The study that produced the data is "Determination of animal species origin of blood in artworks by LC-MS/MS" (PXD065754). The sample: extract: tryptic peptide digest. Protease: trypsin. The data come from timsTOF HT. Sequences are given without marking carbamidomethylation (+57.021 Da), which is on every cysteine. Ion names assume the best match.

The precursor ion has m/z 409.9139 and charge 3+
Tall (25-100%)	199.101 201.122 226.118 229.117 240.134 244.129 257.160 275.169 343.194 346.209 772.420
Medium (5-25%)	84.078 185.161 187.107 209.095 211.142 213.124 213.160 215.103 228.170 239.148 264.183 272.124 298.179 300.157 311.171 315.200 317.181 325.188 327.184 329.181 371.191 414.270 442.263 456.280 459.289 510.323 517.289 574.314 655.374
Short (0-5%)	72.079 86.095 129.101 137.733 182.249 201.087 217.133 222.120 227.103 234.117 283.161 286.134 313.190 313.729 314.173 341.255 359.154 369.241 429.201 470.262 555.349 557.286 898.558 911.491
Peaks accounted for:
72.08 immonium V
86.10 immonium L/I
129.10 y1-H2O
213.16 b2
257.16 y2-H2O
275.17 y2
329.18 y3-NH3
341.26 b3
346.21 y3
442.26 y4-NH3
456.28 b4
459.29 y4
555.35 b5
557.29 y5-NH3
574.31 y5
655.37 y6-H2O
Best match: LVKDVVDLAQK (confidence 0.99)
Chemical formula: C55H98N14O17; Calculated monoisotopic mass: 1226.7234 Da; Mass error: -2.9 ppm; Matched intensity: 23%; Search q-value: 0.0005; Order not fixed by the main ion series: L1-V2, Q10-K11